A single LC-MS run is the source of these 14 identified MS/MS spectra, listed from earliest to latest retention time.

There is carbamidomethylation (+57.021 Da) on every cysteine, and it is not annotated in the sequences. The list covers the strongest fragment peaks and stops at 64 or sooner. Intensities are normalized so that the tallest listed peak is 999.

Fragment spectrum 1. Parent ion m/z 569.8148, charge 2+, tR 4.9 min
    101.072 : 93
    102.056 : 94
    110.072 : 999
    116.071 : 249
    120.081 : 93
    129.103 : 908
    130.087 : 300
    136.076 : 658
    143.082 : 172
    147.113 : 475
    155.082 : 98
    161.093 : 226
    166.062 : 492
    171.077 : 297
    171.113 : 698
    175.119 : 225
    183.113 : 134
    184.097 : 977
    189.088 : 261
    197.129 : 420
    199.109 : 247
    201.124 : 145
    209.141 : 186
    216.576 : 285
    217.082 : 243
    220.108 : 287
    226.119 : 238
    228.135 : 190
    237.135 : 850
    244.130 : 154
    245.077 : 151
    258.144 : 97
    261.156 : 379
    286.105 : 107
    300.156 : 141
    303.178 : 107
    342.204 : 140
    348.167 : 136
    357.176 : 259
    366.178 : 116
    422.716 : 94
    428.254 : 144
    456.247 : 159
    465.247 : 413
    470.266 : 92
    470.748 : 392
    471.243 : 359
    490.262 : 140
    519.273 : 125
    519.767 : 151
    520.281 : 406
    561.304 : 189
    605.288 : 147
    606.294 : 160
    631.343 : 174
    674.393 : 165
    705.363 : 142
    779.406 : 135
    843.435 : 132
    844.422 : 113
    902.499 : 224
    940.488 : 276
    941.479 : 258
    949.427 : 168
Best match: VHK[+100.0160]ISNVNK 99%
Explained intensity: 33%
Stretches of unproven order: S5-N6
Annotated peaks: 147.11 [y1], 261.16 [y2], 561.30 [y5], 902.50 [y7], 520.28 [y8(2+)], 237.14 [b2], 465.25 [b3], 779.41 [b6], 129.10 [y1-H2O], 130.09 [y1-NH3], 244.13 [y2-NH3], 209.14 [a2], 110.07 [Imm-H]

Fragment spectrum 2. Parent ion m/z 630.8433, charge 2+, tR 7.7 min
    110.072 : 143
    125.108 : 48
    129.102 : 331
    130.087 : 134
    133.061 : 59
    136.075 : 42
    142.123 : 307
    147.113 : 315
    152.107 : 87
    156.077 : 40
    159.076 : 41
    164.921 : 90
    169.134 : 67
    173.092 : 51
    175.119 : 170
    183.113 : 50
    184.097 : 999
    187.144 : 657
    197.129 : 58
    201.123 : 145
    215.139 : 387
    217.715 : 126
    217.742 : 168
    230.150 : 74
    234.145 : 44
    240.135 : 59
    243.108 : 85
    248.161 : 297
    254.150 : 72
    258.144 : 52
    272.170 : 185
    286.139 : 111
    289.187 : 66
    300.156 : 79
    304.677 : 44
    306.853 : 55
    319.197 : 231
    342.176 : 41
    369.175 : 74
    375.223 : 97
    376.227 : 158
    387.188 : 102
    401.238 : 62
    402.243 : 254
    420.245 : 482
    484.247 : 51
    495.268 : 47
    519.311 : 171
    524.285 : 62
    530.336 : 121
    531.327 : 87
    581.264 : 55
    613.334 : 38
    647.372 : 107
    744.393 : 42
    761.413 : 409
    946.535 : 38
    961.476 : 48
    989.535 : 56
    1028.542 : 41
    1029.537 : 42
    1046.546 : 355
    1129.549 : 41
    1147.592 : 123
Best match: ITGK[+100.0160]NQVTATK 99%
Explained intensity: 56%
Stretches of unproven order: none
Annotated peaks: 147.11 [y1], 248.16 [y2], 319.20 [y3], 420.25 [y4], 519.31 [y5], 647.37 [y6], 761.41 [y7], 989.54 [y8], 495.27 [y8(2+)], 1046.55 [y9], 1147.59 [y10], 215.14 [b2], 129.10 [y1-H2O], 130.09 [y1-NH3], 230.15 [y2-H2O], 744.39 [y7-NH3], 1028.54 [y9-H2O], 197.13 [b2-H2O], 254.15 [b3-H2O], 187.14 [a2], 159.08 [internal TG], 173.09 [internal TA], 183.11 [internal VT-H2O], 201.12 [internal VT], 243.11 [internal NQ], 258.14 [internal GK[+100.0160]-CO], 286.14 [internal GK[+100.0160]], 342.18 [internal NQV], 369.18 [internal TGK[+100.0160]-H2O], 387.19 [internal TGK[+100.0160]], 1029.54 [y9-H2O isotope]

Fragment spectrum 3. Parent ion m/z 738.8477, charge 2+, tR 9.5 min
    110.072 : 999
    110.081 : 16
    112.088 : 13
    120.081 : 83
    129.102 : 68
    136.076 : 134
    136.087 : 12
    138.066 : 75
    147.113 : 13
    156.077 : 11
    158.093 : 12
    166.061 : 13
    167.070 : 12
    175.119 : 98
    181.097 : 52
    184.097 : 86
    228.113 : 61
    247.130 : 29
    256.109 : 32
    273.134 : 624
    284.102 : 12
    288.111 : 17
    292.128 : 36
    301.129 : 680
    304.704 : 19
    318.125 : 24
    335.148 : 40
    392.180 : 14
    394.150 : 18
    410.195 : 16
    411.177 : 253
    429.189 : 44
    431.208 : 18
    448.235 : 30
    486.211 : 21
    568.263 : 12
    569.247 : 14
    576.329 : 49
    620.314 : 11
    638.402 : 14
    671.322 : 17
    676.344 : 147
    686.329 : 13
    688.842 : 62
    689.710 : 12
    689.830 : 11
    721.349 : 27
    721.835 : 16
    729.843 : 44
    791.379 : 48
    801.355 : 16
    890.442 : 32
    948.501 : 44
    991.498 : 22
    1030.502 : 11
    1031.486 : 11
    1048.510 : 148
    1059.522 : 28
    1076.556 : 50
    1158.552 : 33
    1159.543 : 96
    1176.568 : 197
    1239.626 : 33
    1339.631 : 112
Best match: HYQGTVDK[+100.0160]LCR 99%
Explained intensity: 79%
Stretches of unproven order: none
Annotated peaks: 175.12 [y1], 335.15 [y2], 448.24 [y3], 676.34 [y4], 791.38 [y5], 890.44 [y6], 991.50 [y7], 1048.51 [y8], 1176.57 [y9], 1339.63 [y10], 301.13 [b2], 429.19 [b3], 486.21 [b4], 686.33 [b6], 801.36 [b7], 158.09 [y1-NH3], 318.13 [y2-NH3], 431.21 [y3-NH3], 1030.50 [y8-H2O], 1031.49 [y8-NH3], 1158.55 [y9-H2O], 1159.54 [y9-NH3], 411.18 [b3-H2O], 569.25 [b5-H2O], 392.18 [b7-H2O(2+)], 273.13 [a2], 729.84 [prec-H2O(2+)], 292.13 [internal YQ], 110.07 [Imm-H], 112.09 [Imm-R-NH3], 136.08 [Imm-Y]

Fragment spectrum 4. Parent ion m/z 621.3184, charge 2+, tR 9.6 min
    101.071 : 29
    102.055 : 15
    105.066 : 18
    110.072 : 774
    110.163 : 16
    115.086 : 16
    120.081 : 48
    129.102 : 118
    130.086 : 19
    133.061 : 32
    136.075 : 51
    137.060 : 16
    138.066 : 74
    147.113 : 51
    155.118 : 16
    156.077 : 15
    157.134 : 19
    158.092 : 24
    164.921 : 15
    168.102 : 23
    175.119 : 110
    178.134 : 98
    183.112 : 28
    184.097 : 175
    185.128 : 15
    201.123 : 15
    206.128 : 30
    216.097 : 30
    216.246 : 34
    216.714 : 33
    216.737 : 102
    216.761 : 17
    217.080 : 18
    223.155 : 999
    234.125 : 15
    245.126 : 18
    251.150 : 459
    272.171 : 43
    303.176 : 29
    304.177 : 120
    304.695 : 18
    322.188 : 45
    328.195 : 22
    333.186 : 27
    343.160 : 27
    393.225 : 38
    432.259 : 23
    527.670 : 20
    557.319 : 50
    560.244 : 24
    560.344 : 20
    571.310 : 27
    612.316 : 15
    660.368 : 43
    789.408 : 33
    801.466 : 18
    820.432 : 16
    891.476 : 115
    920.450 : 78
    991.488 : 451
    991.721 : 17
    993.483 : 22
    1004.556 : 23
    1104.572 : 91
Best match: HIAMEK[+100.0160]VASR 99%
Explained intensity: 67%
Stretches of unproven order: A8-S9
Annotated peaks: 175.12 [y1], 333.19 [y3], 432.26 [y4], 660.37 [y5], 789.41 [y6], 920.45 [y7], 991.49 [y8], 1104.57 [y9], 251.15 [b2], 322.19 [b3], 158.09 [y1-NH3], 245.13 [y2-NH3], 304.18 [b3-H2O], 223.16 [a2], 612.32 [prec-H2O(2+)], 157.13 [internal IA-CO], 185.13 [internal IA], 102.06 [Imm-E], 110.07 [Imm-H]

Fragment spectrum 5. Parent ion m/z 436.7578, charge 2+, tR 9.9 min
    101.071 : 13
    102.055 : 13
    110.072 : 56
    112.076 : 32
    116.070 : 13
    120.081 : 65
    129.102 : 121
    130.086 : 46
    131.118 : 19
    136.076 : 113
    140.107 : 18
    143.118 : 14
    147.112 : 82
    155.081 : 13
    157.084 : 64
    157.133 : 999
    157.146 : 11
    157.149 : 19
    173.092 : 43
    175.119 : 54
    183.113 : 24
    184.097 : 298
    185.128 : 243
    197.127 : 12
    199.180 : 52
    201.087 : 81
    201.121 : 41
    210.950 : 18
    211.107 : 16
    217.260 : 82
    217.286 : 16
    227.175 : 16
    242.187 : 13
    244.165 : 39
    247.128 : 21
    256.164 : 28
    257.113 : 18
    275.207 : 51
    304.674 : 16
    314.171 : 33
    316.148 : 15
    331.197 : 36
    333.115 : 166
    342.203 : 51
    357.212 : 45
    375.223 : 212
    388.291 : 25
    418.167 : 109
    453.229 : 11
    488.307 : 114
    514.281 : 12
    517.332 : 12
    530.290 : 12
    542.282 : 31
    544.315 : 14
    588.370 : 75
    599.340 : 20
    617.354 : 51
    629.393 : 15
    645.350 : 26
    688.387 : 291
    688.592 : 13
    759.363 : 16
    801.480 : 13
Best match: AIAEIK[+100.0160]K 98%
Explained intensity: 58%
Stretches of unproven order: none
Annotated peaks: 147.11 [y1], 375.22 [y2], 488.31 [y3], 617.35 [y4], 688.39 [y5], 801.48 [y6], 185.13 [b2], 256.16 [b3], 129.10 [y1-H2O], 130.09 [y1-NH3], 357.21 [y2-H2O], 599.34 [y4-H2O], 157.13 [a2], 173.09 [internal AE-CO], 201.09 [internal AE], 314.17 [internal IAE], 342.20 [internal IK[+100.0160]], 542.28 [internal AEIK[+100.0160]], 102.06 [Imm-E]

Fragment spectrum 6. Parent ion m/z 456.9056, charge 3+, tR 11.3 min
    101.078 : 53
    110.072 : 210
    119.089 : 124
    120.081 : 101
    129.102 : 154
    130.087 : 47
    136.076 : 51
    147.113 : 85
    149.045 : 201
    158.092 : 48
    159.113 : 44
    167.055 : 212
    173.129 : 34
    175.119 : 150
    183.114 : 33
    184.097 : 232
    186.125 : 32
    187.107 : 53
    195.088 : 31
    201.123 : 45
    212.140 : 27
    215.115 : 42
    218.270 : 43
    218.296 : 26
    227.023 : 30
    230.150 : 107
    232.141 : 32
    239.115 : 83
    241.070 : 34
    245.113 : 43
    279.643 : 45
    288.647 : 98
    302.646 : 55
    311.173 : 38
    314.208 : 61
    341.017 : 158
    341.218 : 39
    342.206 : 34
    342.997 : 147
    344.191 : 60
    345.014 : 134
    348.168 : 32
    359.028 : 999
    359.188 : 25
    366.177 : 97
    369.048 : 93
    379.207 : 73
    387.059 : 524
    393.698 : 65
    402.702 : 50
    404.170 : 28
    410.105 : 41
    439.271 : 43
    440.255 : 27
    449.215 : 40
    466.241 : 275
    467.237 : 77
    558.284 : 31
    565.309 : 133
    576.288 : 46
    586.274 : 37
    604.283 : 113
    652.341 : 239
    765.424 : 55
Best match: K[+100.0160]HTHLSVSFGR 99%
Explained intensity: 31%
Stretches of unproven order: K1-H2, T3-H4
Annotated peaks: 175.12 [y1], 232.14 [y2], 379.21 [y3], 466.24 [y4], 565.31 [y5], 652.34 [y6], 765.42 [y7], 366.18 [b2], 604.28 [b4], 302.65 [b4(2+)], 359.19 [b5(2+)], 402.70 [b6(2+)], 158.09 [y1-NH3], 215.12 [y2-NH3], 348.17 [b2-H2O], 449.22 [b3-H2O], 586.27 [b4-H2O], 393.70 [b6-H2O(2+)], 201.12 [a1], 576.29 [a4], 110.07 [Imm-H], 120.08 [Imm-F]

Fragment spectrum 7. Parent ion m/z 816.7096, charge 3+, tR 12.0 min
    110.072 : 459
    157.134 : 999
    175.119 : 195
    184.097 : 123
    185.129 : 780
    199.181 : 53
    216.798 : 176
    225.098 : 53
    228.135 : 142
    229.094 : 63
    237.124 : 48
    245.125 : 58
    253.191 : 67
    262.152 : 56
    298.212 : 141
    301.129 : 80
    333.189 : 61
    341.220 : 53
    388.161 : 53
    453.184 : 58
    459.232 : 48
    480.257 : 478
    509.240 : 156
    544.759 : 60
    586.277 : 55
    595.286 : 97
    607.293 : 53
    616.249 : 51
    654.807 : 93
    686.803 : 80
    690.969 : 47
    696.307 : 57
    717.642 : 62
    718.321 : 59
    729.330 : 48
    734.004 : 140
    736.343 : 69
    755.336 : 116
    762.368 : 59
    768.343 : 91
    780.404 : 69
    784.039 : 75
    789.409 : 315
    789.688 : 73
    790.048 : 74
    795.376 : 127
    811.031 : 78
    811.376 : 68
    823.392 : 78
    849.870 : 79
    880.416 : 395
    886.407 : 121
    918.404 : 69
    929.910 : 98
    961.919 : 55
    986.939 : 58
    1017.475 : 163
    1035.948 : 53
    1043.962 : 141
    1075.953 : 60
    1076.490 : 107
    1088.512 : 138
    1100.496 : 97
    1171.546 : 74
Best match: ALLNNSHYYHM[+15.9949]AHGK[+100.0160]DFASR 99%
Explained intensity: 76%
Stretches of unproven order: A1-L2
Annotated peaks: 175.12 [y1], 262.15 [y2], 333.19 [y3], 480.26 [y4], 595.29 [y5], 823.39 [y6], 880.42 [y7], 1017.48 [y8], 509.24 [y8(2+)], 1088.51 [y9], 544.76 [y9(2+)], 686.80 [y11(2+)], 768.34 [y12(2+)], 849.87 [y13(2+)], 918.40 [y14(2+)], 961.92 [y15(2+)], 1075.95 [y17(2+)], 717.64 [y17(3+)], 755.34 [y18(3+)], 185.13 [b2], 298.21 [b3], 607.29 [b10(2+)], 245.13 [y2-NH3], 1171.55 [y10-CH4SO], 654.81 [y11-CH4SO(2+)], 736.34 [y12-CH4SO(2+)], 886.41 [y14-CH4SO(2+)], 929.91 [y15-CH4SO(2+)], 1043.96 [y17-CH4SO(2+)], 157.13 [a2], 795.38 [prec-CH4SO(3+)], 811.03 [prec-NH3(3+)], 225.10 [internal SH], 228.14 [internal LN], 229.09 [internal NN], 301.13 [internal HY], 341.22 [internal LLN], 388.16 [internal SHY], 453.18 [internal NNSH], 110.07 [Imm-H]

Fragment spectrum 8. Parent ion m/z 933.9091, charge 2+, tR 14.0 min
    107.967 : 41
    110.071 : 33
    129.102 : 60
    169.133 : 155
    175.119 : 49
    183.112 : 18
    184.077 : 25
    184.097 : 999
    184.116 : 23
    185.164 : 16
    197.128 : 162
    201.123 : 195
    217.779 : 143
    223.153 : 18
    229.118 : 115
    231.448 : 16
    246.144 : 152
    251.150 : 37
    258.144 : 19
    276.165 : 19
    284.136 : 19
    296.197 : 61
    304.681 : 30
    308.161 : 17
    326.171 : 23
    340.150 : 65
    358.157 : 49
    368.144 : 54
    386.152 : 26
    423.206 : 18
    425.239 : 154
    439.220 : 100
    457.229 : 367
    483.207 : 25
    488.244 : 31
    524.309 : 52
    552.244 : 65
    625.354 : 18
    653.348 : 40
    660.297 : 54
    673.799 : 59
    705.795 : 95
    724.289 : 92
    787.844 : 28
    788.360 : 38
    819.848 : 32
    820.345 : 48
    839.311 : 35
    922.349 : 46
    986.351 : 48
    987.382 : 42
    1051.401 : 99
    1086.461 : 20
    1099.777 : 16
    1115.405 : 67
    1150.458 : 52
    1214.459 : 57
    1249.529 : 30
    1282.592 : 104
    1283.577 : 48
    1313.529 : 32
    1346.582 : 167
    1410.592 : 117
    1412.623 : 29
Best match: VEK[+100.0160]PVVEM[+15.9949]DGDEM[+15.9949]TR 99%
Explained intensity: 49%
Stretches of unproven order: V1-E2, G10-D11
Annotated peaks: 175.12 [y1], 276.17 [y2], 423.21 [y3], 552.24 [y4], 724.29 [y6], 839.31 [y7], 986.35 [y8], 1115.41 [y9], 1214.46 [y10], 1313.53 [y11], 1410.59 [y12], 705.80 [y12(2+)], 819.85 [y13(2+)], 229.12 [b2], 457.23 [b3], 653.35 [b5], 488.24 [y4-CH4SO], 660.30 [y6-CH4SO], 922.35 [y8-CH4SO], 1051.40 [y9-CH4SO], 1150.46 [y10-CH4SO], 1249.53 [y11-CH4SO], 1346.58 [y12-CH4SO], 673.80 [y12-CH4SO(2+)], 439.22 [b3-H2O], 201.12 [a2], 625.35 [a5], 296.20 [internal PVV], 425.24 [internal K[+100.0160]PV], 524.31 [internal K[+100.0160]PVV], 820.35 [y13(2+) isotope]

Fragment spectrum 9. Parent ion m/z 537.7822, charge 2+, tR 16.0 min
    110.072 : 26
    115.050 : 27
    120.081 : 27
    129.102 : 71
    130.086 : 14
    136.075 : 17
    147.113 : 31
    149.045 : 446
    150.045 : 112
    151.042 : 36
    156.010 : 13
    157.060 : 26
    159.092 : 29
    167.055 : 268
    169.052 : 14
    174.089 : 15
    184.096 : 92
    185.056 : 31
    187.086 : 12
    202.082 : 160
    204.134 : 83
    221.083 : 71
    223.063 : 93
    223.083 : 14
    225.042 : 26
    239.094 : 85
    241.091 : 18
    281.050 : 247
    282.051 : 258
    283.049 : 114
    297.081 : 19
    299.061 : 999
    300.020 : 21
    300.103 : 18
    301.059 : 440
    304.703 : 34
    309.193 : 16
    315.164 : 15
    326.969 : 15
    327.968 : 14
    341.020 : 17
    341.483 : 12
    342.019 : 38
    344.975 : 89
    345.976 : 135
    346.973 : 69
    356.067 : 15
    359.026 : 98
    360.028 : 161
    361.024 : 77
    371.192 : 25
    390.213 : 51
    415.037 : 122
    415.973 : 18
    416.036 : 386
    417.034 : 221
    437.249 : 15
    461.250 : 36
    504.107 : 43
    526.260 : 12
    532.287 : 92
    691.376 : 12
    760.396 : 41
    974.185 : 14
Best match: SNIK[+100.0160]AAWGK 90%
Explained intensity: 12%
Stretches of unproven order: S1-N2
Annotated peaks: 147.11 [y1], 204.13 [y2], 390.21 [y3], 461.25 [y4], 532.29 [y5], 760.40 [y6], 437.25 [y7(2+)], 202.08 [b2], 315.16 [b3], 129.10 [y1-H2O], 130.09 [y1-NH3], 185.06 [b2-NH3], 174.09 [a2], 159.09 [Imm-W]

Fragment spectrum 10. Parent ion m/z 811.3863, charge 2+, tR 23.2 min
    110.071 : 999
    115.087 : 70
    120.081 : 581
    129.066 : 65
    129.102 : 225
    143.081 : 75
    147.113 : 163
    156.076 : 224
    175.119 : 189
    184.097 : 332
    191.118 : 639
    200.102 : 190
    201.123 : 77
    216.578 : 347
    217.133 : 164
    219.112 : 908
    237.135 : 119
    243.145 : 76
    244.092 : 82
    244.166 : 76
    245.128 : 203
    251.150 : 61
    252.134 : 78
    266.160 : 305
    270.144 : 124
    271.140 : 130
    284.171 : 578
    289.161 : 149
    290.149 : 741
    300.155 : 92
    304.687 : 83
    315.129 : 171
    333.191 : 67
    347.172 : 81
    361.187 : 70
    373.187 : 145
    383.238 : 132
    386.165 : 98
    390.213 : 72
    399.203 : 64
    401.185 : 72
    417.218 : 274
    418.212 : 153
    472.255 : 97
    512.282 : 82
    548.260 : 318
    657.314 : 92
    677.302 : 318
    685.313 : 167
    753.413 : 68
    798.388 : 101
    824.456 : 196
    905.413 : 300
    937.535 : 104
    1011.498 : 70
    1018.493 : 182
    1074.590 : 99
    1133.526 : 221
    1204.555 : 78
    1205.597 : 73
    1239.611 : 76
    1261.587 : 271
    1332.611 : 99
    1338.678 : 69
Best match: AFAAGADIK[+100.0160]EMQNR 99%
Explained intensity: 52%
Stretches of unproven order: A1-F2
Annotated peaks: 175.12 [y1], 289.16 [y2], 417.22 [y3], 548.26 [y4], 677.30 [y5], 905.41 [y6], 1018.49 [y7], 1133.53 [y8], 1204.56 [y9], 1261.59 [y10], 1332.61 [y11], 219.11 [b2], 290.15 [b3], 361.19 [b4], 418.21 [b5], 191.12 [a2], 333.19 [a4], 390.21 [a5], 115.09 [internal AA-CO], 129.07 [internal AG], 143.08 [internal AA], 200.10 [internal AAG], 244.09 [internal GAD], 271.14 [internal AAGA], 300.16 [internal ADI], 315.13 [internal AGAD], 347.17 [internal FAAG], 120.08 [Imm-F]

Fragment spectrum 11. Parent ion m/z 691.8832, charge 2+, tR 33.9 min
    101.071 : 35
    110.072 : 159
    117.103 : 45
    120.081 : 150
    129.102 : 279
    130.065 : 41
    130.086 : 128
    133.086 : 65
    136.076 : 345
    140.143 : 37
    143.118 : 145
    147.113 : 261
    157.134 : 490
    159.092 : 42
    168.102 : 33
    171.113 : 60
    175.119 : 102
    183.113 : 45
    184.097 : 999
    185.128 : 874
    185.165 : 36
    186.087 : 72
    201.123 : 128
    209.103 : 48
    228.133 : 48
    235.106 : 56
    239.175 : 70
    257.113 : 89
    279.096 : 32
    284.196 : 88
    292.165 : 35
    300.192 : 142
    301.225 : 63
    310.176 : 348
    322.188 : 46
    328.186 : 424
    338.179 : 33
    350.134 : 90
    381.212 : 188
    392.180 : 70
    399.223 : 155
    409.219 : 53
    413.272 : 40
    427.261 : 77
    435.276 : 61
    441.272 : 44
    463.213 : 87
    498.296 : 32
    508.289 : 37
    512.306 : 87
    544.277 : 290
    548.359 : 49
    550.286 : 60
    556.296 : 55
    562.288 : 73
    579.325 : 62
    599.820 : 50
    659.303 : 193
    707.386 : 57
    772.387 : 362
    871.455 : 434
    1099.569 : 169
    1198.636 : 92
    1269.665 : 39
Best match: IAVK[+100.0160]VLDYAYK 99%
Explained intensity: 67%
Stretches of unproven order: none
Annotated peaks: 147.11 [y1], 310.18 [y2], 381.21 [y3], 544.28 [y4], 659.30 [y5], 772.39 [y6], 871.46 [y7], 1099.57 [y8], 550.29 [y8(2+)], 1198.64 [y9], 599.82 [y9(2+)], 1269.67 [y10], 185.13 [b2], 284.20 [b3], 512.31 [b4], 129.10 [y1-H2O], 130.09 [y1-NH3], 292.17 [y2-H2O], 157.13 [a2], 143.12 [internal AV-CO], 171.11 [internal AV], 235.11 [internal YA], 279.10 [internal DY], 300.19 [internal VK[+100.0160]-CO], 328.19 [internal VK[+100.0160]], 350.13 [internal DYA], 392.18 [internal LDY], 399.22 [internal AVK[+100.0160]], 441.27 [internal K[+100.0160]VL], 498.30 [internal AVK[+100.0160]V], 556.30 [internal K[+100.0160]VLD], 136.08 [Imm-Y]

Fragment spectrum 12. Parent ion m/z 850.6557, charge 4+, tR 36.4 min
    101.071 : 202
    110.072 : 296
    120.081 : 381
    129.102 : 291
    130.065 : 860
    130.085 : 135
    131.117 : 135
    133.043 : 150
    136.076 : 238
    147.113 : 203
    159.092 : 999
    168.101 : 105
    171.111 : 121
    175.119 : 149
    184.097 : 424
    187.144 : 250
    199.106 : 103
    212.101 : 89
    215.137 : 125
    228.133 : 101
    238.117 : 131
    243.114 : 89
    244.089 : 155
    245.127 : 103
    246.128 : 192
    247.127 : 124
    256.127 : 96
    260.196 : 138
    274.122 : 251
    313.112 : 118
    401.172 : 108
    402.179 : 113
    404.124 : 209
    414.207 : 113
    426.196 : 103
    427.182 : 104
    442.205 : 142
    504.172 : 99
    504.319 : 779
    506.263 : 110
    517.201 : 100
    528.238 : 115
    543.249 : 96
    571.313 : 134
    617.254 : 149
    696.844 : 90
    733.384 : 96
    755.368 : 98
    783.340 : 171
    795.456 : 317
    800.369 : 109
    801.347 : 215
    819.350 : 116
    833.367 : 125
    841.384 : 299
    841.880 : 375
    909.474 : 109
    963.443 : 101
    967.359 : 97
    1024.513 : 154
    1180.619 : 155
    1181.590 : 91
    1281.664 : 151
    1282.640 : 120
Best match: LCDK[+100.0160]TTPTGWTLDQCIQTGVDNPGHPFIK 90%
Explained intensity: 59%
Stretches of unproven order: L1-C2, D3-K4, P7-Q17, G19-V20, D21-N22, P23-H25, P26-F27
Annotated peaks: 147.11 [y1], 260.20 [y2], 504.32 [y4], 795.46 [y7], 1024.51 [y9], 1180.62 [y11], 1281.66 [y12], 274.12 [b2], 617.25 [b4], 819.35 [b6], 129.10 [y1-H2O], 130.09 [y1-NH3], 696.84 [y13-NH3(2+)], 1282.64 [y23-NH3(2+)], 801.35 [b6-H2O], 401.17 [b6-H2O(2+)], 246.13 [a2], 171.11 [internal TP-CO], 187.14 [internal TL-CO], 199.11 [internal TP], 212.10 [internal NP], 215.14 [internal TL], 238.12 [internal PTG-H2O], 245.13 [internal PF], 256.13 [internal PTG], 402.18 [internal QCI], 404.12 [internal DQC], 426.20 [internal VDNP], 442.21 [internal PTGW], 101.07 [Imm-Q], 110.07 [Imm-H], 120.08 [Imm-F], 133.04 [Imm-C(cam)], 159.09 [Imm-W]

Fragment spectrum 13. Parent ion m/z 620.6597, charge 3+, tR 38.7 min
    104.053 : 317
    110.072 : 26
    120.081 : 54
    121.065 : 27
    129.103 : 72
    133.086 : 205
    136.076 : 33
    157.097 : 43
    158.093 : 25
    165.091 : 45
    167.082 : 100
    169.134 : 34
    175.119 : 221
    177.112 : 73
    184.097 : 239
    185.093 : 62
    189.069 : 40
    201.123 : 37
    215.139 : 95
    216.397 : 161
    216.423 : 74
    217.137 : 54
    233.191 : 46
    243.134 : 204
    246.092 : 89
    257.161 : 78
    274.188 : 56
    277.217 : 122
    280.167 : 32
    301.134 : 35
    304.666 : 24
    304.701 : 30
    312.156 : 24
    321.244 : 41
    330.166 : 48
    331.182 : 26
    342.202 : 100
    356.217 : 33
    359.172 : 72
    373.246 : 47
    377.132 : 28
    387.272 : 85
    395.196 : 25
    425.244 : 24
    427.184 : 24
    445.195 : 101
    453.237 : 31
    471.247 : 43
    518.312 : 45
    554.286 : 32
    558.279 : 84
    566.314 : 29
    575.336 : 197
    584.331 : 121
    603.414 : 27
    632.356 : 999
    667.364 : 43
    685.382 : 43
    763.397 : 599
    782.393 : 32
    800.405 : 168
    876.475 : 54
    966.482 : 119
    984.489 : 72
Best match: LEIK[+100.0160]TDPSIMGGMIVR 99%
Explained intensity: 74%
Stretches of unproven order: L1-E2, P7-S8
Annotated peaks: 175.12 [y1], 274.19 [y2], 387.27 [y3], 518.31 [y4], 575.34 [y5], 632.36 [y6], 763.40 [y7], 876.48 [y8], 243.13 [b2], 356.22 [b3], 584.33 [b4], 685.38 [b5], 800.41 [b6], 984.49 [b8], 158.09 [y1-NH3], 257.16 [y2-NH3], 566.31 [b4-H2O], 667.36 [b5-H2O], 782.39 [b6-H2O], 966.48 [b8-H2O], 215.14 [a2], 157.10 [internal PS-CO], 167.08 [internal PS-H2O], 185.09 [internal PS], 189.07 [internal MG], 201.12 [internal SI], 246.09 [internal MGG], 312.16 [internal K[+100.0160]T-H2O], 330.17 [internal K[+100.0160]T], 342.20 [internal IK[+100.0160]], 359.17 [internal IMGG], 377.13 [internal MGGM], 427.18 [internal K[+100.0160]TD-H2O], 445.20 [internal K[+100.0160]TD], 453.24 [internal EIK[+100.0160]-H2O], 471.25 [internal EIK[+100.0160]], 558.28 [internal IK[+100.0160]TD], 104.05 [Imm-M]

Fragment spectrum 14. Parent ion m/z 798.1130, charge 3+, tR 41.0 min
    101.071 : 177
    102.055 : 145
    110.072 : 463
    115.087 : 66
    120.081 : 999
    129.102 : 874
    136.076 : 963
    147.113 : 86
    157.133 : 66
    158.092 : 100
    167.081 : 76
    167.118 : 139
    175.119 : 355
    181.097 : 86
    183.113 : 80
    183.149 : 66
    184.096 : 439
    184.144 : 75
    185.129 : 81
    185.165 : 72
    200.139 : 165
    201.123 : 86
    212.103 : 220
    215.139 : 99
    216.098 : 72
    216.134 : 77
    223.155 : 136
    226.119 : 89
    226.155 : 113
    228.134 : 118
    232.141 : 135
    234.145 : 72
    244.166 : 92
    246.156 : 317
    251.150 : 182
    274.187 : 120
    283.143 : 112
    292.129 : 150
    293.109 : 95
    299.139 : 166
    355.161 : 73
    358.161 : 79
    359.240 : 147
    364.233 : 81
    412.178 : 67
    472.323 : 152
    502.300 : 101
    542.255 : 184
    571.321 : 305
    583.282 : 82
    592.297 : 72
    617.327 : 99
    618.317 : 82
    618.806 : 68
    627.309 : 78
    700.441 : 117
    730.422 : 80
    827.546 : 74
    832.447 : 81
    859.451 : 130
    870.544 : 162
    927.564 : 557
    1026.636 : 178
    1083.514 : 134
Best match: KENTAQGPGAEVALVGGLK[+100.0160]LLAR 90%
Explained intensity: 31%
Stretches of unproven order: K1-E11, V12-A13, G17-L18
Annotated peaks: 175.12 [y1], 246.16 [y2], 359.24 [y3], 472.32 [y4], 700.44 [y5], 870.54 [y7], 927.56 [y8], 1026.64 [y9], 1083.51 [b11], 542.26 [b11(2+)], 627.31 [b13(2+)], 158.09 [y1-NH3], 355.16 [b3-NH3], 583.28 [b12-NH3(2+)], 618.81 [b13-NH3(2+)], 212.10 [internal GPG], 226.12 [internal PGA], 228.13 [internal GGL], 101.07 [Imm-Q], 102.06 [Imm-E]

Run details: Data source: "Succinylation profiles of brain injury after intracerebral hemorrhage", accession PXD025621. Sample from Mus musculus. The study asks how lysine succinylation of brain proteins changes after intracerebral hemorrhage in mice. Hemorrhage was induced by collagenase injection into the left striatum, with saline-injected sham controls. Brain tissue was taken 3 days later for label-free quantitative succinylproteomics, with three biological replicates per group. Recorded for this sample: strain: C57BL/6; material: brain tissue; treatment: sham (saline injection); time: 3 days after surgery; extract: succinyllysine-enriched peptides. The protease here was trypsin. Spectra from Q Exactive HF, fragmentation method HCD.